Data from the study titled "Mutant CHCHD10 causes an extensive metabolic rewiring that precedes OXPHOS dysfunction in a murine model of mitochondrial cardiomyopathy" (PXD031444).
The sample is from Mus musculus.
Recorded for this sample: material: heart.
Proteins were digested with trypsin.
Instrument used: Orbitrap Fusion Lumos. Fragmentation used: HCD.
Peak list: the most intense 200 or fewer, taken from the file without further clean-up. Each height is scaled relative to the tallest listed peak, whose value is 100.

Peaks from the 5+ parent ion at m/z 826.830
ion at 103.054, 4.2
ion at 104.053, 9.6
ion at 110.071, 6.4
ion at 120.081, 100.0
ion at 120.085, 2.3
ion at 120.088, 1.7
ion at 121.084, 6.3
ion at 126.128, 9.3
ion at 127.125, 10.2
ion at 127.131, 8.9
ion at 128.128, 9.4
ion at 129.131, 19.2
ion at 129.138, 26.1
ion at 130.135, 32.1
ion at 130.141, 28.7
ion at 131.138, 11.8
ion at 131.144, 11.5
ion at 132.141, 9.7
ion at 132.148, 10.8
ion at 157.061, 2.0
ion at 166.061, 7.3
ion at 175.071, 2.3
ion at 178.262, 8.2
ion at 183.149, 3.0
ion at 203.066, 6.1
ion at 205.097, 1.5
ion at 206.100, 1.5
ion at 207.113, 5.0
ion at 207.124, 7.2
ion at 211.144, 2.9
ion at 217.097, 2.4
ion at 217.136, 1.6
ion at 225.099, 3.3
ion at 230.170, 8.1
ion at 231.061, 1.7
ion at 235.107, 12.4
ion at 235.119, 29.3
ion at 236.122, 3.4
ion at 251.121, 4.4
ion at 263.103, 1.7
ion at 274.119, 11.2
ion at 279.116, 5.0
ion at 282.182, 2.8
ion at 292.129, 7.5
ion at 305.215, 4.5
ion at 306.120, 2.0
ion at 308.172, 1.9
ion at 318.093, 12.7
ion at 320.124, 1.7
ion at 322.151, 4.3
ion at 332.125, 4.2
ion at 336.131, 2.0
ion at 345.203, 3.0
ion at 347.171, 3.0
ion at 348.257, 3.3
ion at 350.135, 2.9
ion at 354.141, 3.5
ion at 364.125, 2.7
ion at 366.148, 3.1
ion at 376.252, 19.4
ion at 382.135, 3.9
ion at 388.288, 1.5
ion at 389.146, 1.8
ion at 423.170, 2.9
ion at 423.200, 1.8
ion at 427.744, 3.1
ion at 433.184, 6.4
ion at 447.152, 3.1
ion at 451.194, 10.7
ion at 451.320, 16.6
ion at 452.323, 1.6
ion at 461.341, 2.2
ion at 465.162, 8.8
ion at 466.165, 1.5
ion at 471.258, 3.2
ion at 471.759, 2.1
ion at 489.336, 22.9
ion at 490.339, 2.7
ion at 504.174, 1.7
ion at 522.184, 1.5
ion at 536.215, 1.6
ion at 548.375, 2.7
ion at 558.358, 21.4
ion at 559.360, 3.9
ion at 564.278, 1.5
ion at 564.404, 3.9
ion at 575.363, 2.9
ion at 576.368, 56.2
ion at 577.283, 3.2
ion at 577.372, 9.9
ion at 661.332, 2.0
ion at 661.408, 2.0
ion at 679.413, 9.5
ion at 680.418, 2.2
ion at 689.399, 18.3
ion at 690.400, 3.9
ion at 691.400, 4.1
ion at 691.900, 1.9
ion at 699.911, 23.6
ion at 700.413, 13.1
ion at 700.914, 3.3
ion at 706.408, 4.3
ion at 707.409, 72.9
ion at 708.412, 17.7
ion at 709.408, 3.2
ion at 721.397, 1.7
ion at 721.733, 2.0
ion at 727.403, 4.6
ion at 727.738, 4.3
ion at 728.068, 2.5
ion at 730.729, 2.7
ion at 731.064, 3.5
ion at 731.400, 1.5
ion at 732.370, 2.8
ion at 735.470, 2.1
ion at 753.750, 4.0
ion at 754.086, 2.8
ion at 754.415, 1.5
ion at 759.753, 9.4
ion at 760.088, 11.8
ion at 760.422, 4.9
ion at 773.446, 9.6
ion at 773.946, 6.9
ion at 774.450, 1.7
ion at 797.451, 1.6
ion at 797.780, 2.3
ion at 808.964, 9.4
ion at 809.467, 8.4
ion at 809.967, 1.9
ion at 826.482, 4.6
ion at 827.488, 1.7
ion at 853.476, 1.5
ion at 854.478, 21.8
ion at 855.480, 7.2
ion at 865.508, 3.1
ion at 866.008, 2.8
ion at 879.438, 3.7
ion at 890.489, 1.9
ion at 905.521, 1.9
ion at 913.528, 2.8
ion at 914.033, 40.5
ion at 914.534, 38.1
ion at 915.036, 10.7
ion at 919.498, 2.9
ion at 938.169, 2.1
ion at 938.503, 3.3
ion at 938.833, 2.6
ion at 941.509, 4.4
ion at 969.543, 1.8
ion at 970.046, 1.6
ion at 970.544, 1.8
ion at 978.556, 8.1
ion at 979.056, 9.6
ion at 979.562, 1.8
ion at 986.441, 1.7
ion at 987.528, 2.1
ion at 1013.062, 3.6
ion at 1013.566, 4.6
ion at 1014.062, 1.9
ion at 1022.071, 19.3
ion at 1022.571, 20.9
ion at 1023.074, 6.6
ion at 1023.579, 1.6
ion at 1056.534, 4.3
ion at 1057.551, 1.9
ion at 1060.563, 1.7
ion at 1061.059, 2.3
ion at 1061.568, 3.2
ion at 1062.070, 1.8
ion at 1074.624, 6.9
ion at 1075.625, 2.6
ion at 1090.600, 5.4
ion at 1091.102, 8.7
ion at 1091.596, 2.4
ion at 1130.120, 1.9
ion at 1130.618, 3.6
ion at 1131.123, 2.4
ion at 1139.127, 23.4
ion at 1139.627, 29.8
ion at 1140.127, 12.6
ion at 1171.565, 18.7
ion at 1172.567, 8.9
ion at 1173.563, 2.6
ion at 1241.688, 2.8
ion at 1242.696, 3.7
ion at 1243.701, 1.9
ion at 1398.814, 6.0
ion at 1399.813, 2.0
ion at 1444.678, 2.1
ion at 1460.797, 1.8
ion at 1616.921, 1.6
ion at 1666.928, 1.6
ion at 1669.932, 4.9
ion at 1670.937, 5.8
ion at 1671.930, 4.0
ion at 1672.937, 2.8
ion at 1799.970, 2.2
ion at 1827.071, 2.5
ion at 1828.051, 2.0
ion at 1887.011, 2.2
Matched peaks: y1 +K(+304.21) at 451.320, y2 +I at 564.404, y4 +GN at 735.470, y8 at 1074.624, y11 +PAR at 1398.814, y11++ at 699.911, y12++ +F at 773.446, y13 +A at 1616.921, y13++ at 808.964, y14++ +L at 865.508, y15 +P at 1827.071, y15++ at 914.033, y16++ +E at 978.556, y17++ +S at 1022.071, y18++ +H at 1090.600, y18+++ at 727.403, y19++ +P at 1139.127, y19+++ at 759.753, y20+++ +L at 797.451, y24+++ at 938.169, b1 +(+304.21)-A at 376.252, b2 +L at 489.336, b3 +S at 576.368, b4 +M at 707.409, b5 +F at 854.478, b6 +S at 941.509, b7 +D at 1056.534, b8 +D at 1171.565, y11-NH3++ at 691.400, y15-NH3++ at 905.521, y16-H2O++ at 969.543, y17-H2O++ at 1013.062, y19-H2O++ at 1130.120, y19-NH3++ at 1130.618, b3-H2O at 558.358, b4-H2O at 689.399, b11-H2O at 1444.678, a1 at 348.257, a2 at 461.341, a3 at 548.375, a4 at 679.413, a5 at 826.482, int SD-CO at 175.071, int LP-CO at 183.149, int SD at 203.066, int FG at 205.097, int FS-CO at 207.113, int PH-CO at 207.124, int LP at 211.144, int FS-H2O at 217.097, int HS at 225.099, int DD at 231.061, int FS at 235.107, int PH at 235.119, int MF-CO at 251.121, int DF at 263.103, int FGS-H2O at 274.119, int MF at 279.116, int PLA at 282.182, int FGS at 292.129, int SDD at 318.093, int DFG at 320.124, int PHS at 322.151, int FSD-H2O at 332.125, int HSE-H2O at 336.131, int FSD at 350.135, int HSE at 354.141, int SMF at 366.148, int GSFM at 423.170, int PHSE at 451.194, int FSDD at 465.162, int PHSEPL at 661.332, Imm-M at 104.053, Imm-H at 110.071, Imm-F at 120.081, cleaved tag at 305.215, tag reporter at 126.128, tag reporter at 127.125, tag reporter at 127.131, tag reporter at 128.128, tag reporter at 129.131, tag reporter at 129.138, tag reporter at 130.135, tag reporter at 130.141, tag reporter at 131.138, tag reporter at 131.144, tag reporter at 132.141, tag reporter at 132.148, Imm-F isotope at 121.084, int PH isotope at 236.122, y1 isotope at 452.323, int FSDD isotope at 466.165, b2 isotope at 490.339, b3-H2O isotope at 559.360, b3 isotope at 577.372, a4 isotope at 680.418, b4-H2O isotope at 690.400, y11-NH3++ isotope at 691.900, y11++ isotope at 700.413, y11++ 2nd isotope at 700.914, b4 isotope at 708.412, y18+++ isotope at 727.738, y18+++ 2nd isotope at 728.068, y19+++ isotope at 760.088, y19+++ 2nd isotope at 760.422, y12++ isotope at 773.946, y12++ 2nd isotope at 774.450, y20+++ isotope at 797.780, y13++ isotope at 809.467, y13++ 2nd isotope at 809.967, a5 isotope at 827.488, b5 isotope at 855.480, y14++ isotope at 866.008, y15++ isotope at 914.534, y15++ 2nd isotope at 915.036, y24+++ isotope at 938.503, y24+++ 2nd isotope at 938.833, y16-H2O++ isotope at 970.046, y16-H2O++ 2nd isotope at 970.544, y16++ isotope at 979.056, y16++ 2nd isotope at 979.562, y17-H2O++ isotope at 1013.566, y17-H2O++ 2nd isotope at 1014.062, y17++ isotope at 1022.571, y17++ 2nd isotope at 1023.074, y17++ 3rd isotope at 1023.579, y8 isotope at 1075.625, y18++ isotope at 1091.102, y18++ 2nd isotope at 1091.596, y19-NH3++ isotope at 1131.123, y19++ isotope at 1139.627, y19++ 2nd isotope at 1140.127, b8 isotope at 1172.567, b8 2nd isotope at 1173.563, y11 isotope at 1399.813
Ranked matches:
  (+304.21)-ALSMFSDDFGSFMLPHSEPLAFPARPGGQGNIK(+304.21) (confidence 99%)
Molecular formula: C175[13C]14H287N43[15N]4O52S2
Monoisotopic mass: 4129.1051 Da
Protein: Heat shock protein beta-7 (Hspb7, P35385)
Protein positions: 43-75
Taxon: Mus musculus